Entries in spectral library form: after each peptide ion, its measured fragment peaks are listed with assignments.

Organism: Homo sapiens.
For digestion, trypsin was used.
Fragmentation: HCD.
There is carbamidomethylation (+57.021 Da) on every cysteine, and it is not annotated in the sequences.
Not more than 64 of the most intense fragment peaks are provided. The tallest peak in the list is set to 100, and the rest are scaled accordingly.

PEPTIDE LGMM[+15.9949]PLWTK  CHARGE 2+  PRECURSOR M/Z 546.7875
> 110.074 13%
> 120.083 54%
> 127.089 16%
> 129.104 57% (y1-H2O)
> 130.067 6%
> 130.088 17% (y1-NH3)
> 136.078 17%
> 143.120 11% (a2)
> 145.100 6%
> 147.115 33% (y1)
> 159.094 19% (imm(W))
> 171.115 18% (b2)
> 175.121 13%
> 183.151 6%
> 185.168 10%
> 187.093 10%
> 187.110 53%
> 191.121 11%
> 198.062 20%
> 199.183 4%
> 206.033 4%
> 211.110 4%
> 211.146 10%
> 213.163 5%
> 215.105 14%
> 219.116 5%
> 219.152 12%
> 226.157 5%
> 228.139 9%
> 231.115 6%
> 240.138 4%
> 244.169 47%
> 248.164 23% (y2)
> 249.127 13%
> 257.134 10%
> 261.159 5%
> 272.176 11%
> 277.122 5%
> 279.087 15%
> 284.200 5%
> 302.158 27% (b3)
> 336.109 6% (GMM[+15.9949] internal)
> 359.197 5%
> 397.227 6% (PLW internal)
> 434.246 32% (y3)
> 449.196 5% (b4)
> 498.278 10% (PLWT internal)
> 569.197 17%
> 644.385 100% (y5)
> 646.384 5%
> 656.370 9%
> 659.357 15%
> 672.368 14%
> 716.265 14%
> 727.421 13% (y6-CH4SO)
> 760.466 4%
> 770.365 30%
> 772.432 4%
> 791.421 31% (y6)
> 815.335 5%
> 846.527 4%
> 915.489 34% (y8-CH4SO)
> 922.459 13% (y7)
> 979.487 40% (y8)
Posterior probability: 0.99

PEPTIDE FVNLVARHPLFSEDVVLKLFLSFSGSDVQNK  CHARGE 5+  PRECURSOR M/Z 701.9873
> 117.067 3% (SG-CO internal)
> 120.082 100% (imm(F))
> 129.103 15% (y1-H2O)
> 145.061 7% (SG internal)
> 147.114 3% (y1)
> 153.103 5%
> 171.114 3% (VA internal)
> 187.109 3%
> 207.114 11% (FS-CO internal)
> 219.150 14% (a2)
> 226.120 4%
> 228.135 4% (NL internal)
> 233.166 12%
> 235.108 6% (FS internal)
> 244.131 3% (y2-NH3)
> 247.145 6% (b2)
> 260.089 3% (GSD internal)
> 261.158 26% (y2)
> 329.110 3%
> 345.676 3% (y6²⁺)
> 347.121 4% (SGSD internal)
> 361.189 9% (b3)
> 365.181 5% (y7-H2O²⁺)
> 371.205 8% (y3-H2O)
> 372.189 13% (y3-NH3)
> 389.216 12% (y3)
> 408.698 7% (y8-H2O²⁺)
> 417.704 5% (y8²⁺)
> 469.274 3% (b8²⁺)
> 474.273 4% (b4)
> 488.285 21% (y4)
> 502.342 4% (LKLF internal)
> 560.346 7%
> 574.344 12% (b10²⁺)
> 589.375 5%
> 603.313 20% (y5)
> 647.878 9% (b11²⁺)
> 689.312 3%
> 690.346 24% (y6)
> 690.863 3%
> 712.068 6%
> 720.755 3%
> 726.757 4% (b19³⁺)
> 729.353 5% (y7-H2O)
> 739.895 3%
> 747.366 44% (y7)
> 755.915 5% (b13²⁺)
> 775.780 3% (b20³⁺)
> 789.430 3%
> 800.482 6% (b7)
> 813.430 49% (b14²⁺)
> 816.387 8% (y8-H2O)
> 817.380 4% (y8-NH3)
> 834.399 35% (y8)
> 836.475 4%
> 848.966 5%
> 862.964 45% (b15²⁺)
> 898.502 3%
> 912.499 49% (b16²⁺)
> 937.542 18% (b8)
> 969.041 27% (b17²⁺)
> 977.555 10%
> 981.467 3% (y9)
> 1067.601 5%
Posterior probability: 0.99

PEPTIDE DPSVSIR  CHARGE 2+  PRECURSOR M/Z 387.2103
> 110.071 20%
> 120.081 8%
> 125.071 7%
> 129.102 19%
> 130.087 5%
> 136.076 7%
> 143.081 67%
> 147.113 6%
> 158.092 10% (y1-NH3)
> 159.113 10%
> 167.081 10%
> 171.076 4%
> 173.128 7% (SI-CO internal)
> 175.119 63% (y1)
> 185.092 39% (a2)
> 185.165 6%
> 187.144 5%
> 190.097 4%
> 191.085 22%
> 195.076 12% (b2-H2O)
> 197.103 4%
> 201.123 5% (SI internal)
> 209.103 4%
> 213.087 17% (b2)
> 225.098 9%
> 226.081 4%
> 235.082 5%
> 240.097 4%
> 246.155 4%
> 252.110 5%
> 264.098 5%
> 272.166 10% (y5-H2O²⁺)
> 282.108 21% (b3-H2O)
> 288.202 9% (y2)
> 294.144 13%
> 300.118 9% (b3)
> 305.161 10%
> 318.119 4%
> 322.187 10%
> 329.697 20% (y6²⁺)
> 335.145 5%
> 346.113 4%
> 350.698 12%
> 358.208 5% (y3-NH3)
> 363.139 13%
> 369.692 9%
> 375.234 71% (y3)
> 381.686 8%
> 390.691 7%
> 421.255 12%
> 434.178 4%
> 454.227 7%
> 454.726 10%
> 462.745 8%
> 463.238 14%
> 474.303 36% (y4)
> 475.312 9%
> 492.292 35%
> 505.214 5%
> 543.325 12% (y5-H2O)
> 561.335 100% (y5)
> 563.330 46%
> 571.322 6%
> 700.386 18%
Posterior probability: 0.99

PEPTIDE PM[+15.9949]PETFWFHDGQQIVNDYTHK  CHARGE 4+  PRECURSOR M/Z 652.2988
> 110.071 31% (imm(H))
> 120.081 31% (imm(F))
> 126.676 4%
> 136.076 10% (imm(Y))
> 147.113 6% (y1)
> 153.102 31%
> 156.077 6%
> 159.092 20% (imm(W))
> 165.314 4%
> 181.097 8% (b2-CH4SO)
> 194.900 4%
> 197.910 4%
> 199.108 7% (PE-CO internal)
> 199.180 4%
> 217.100 10% (a2)
> 220.957 4%
> 223.786 5%
> 227.102 11% (PE internal)
> 227.175 12%
> 245.095 100% (b2)
> 253.093 7% (HD internal)
> 266.161 11% (y2-H2O)
> 284.171 20% (y2)
> 299.149 4%
> 300.973 4%
> 328.152 6% (PET internal)
> 355.907 4%
> 385.220 10% (y3)
> 393.140 4% (NDY internal)
> 401.827 4%
> 412.149 4%
> 421.843 4%
> 474.880 4%
> 497.223 6%
> 548.284 10% (y4)
> 549.152 4%
> 554.228 7% (b5-H2O)
> 572.240 9% (b5)
> 612.919 4%
> 663.312 10% (y5)
> 715.352 8%
> 719.308 6% (b6)
> 733.272 4%
> 739.341 6%
> 760.324 7% (y6-NH3)
> 769.980 4%
> 777.352 33% (y6)
> 783.708 4%
> 788.328 4%
> 814.392 4%
> 848.324 6%
> 860.722 4%
> 876.422 22% (y7)
> 878.420 10%
> 977.492 7%
> 1245.536 9%
> 1247.538 4%
> 1259.514 4%
> 1373.595 10%
> 1446.352 4%
> 1609.516 4%
> 1826.594 4%
> 1831.248 4%
> 1900.425 4%
Posterior probability: 0.99